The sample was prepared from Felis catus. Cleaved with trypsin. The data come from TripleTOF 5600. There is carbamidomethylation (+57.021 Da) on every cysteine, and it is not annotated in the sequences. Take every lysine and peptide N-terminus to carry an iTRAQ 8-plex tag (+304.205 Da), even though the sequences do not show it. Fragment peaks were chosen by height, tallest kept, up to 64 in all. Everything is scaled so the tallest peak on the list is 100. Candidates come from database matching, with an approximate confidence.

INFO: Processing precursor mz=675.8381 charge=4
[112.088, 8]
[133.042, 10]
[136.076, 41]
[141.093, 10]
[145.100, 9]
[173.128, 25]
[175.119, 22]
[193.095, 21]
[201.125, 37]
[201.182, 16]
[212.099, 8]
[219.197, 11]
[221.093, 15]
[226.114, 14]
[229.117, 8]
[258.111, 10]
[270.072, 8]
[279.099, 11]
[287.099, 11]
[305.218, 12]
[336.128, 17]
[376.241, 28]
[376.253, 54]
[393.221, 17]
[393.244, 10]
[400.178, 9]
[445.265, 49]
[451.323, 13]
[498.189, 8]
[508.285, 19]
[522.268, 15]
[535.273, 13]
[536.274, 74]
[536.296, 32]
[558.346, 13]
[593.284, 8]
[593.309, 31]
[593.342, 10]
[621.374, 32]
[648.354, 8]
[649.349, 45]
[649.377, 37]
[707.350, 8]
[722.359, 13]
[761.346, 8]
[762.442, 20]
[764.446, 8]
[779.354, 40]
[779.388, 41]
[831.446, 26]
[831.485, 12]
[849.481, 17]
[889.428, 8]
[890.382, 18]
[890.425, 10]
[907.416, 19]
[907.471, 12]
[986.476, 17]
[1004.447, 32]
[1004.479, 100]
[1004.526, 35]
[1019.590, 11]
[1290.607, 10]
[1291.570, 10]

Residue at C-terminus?
Arginine (R).

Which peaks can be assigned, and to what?
112.088: imm(R-NH3)
133.042: imm(C(cam))
136.076: imm(Y)
173.128: internal IS-CO
175.119: y(1)
201.125: internal IS
221.093: internal GY
229.117: internal DI
258.111: internal GEA
279.099: internal YD
287.099: internal GND
376.253: b(1)
393.221: y(3)
508.285: a(2)
522.268: y(4)
536.274: b(2)
593.309: y(5)
621.374: a(3)
649.377: b(3)
722.359: y(6)
761.346: y(7)-H2O
762.442: b(4)
779.354: y(7)
831.485: b(5)-H2O
849.481: b(5)
889.428: y(8)-H2O
907.416: y(8)
986.476: y(9)-H2O
1004.479: y(9)
1019.590: b(7)

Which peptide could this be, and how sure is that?
ACLISLGYDIGNDPQGEAEFAR - confident